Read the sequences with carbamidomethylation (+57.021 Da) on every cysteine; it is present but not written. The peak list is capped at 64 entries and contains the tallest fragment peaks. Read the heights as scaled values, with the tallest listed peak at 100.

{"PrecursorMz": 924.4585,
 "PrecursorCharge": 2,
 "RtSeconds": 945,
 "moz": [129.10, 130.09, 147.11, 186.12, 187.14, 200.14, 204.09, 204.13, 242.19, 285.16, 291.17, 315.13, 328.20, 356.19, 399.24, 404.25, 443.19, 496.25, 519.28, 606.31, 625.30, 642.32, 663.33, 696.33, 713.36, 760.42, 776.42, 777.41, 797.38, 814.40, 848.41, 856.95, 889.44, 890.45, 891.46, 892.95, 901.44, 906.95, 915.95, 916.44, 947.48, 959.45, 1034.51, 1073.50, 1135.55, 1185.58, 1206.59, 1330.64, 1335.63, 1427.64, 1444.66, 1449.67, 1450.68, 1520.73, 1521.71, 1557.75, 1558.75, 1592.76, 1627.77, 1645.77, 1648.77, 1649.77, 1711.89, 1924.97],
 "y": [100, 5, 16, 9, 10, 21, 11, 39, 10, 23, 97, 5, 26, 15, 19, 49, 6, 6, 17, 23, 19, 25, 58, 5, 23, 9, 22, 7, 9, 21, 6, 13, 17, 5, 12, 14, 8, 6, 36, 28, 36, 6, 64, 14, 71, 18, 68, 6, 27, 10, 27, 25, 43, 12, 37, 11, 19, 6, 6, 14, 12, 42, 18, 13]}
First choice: AKGAANEATSGNLGSDISGK - 0.99
Modified residues: none; Chemical formula: C74H126N24O31; Theoretical neutral mass: 1846.9021 Da; Bond coverage: 17 of 19; Protein: LEA domain protein (SMACR_05938, A0A8S8ZK75); Residues: 166-185; Order not shown by the fragments: A1-K2, G3-A4
Annotation: y1-NH3 (130.09), y1 (147.11), y2-H2O (186.12), b2 (200.14), y2 (204.13), int GNL (285.16), y3 (291.17), int ANE (315.13), b4 (328.20), b5 (399.24), y4 (404.25), b6-NH3 (496.25), y5 (519.28), y6 (606.31), b7-NH3 (625.30), b7 (642.32), y7 (663.33), b8-NH3 (696.33), b8 (713.36), y8 (776.42), b9-NH3 (797.38), b9 (814.40), y9 (890.45), b10 (901.44), precursor-NH3 2+ (915.95), y10 (947.48), y11 (1034.51), y12 (1135.55), b13 (1185.58), y13 (1206.59), y14 (1335.63), b16-NH3 (1427.64), b16 (1444.66), y15 (1449.67), y15 isotope (1450.68), y16 (1520.73), b17 (1557.75), b17 isotope (1558.75), b18-NH3 (1627.77), y18 (1648.77)

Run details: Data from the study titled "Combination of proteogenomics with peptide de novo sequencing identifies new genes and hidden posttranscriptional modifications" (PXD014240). Species: Sordaria macrospora. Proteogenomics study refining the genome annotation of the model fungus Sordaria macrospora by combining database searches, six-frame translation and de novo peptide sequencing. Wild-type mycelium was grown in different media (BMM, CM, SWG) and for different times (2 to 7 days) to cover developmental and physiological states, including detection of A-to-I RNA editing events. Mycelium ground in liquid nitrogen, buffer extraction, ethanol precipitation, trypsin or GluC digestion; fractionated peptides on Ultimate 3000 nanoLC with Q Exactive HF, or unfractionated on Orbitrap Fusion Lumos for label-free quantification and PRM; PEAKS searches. Sample details: strain: R19027 (wild type); genotype: wild type; genome: PRJNA391581; material: mycelium; time: 7 days; medium: BMM liquid medium; method: trypsin digestion, pH 8. Proteins were proteolysed with trypsin.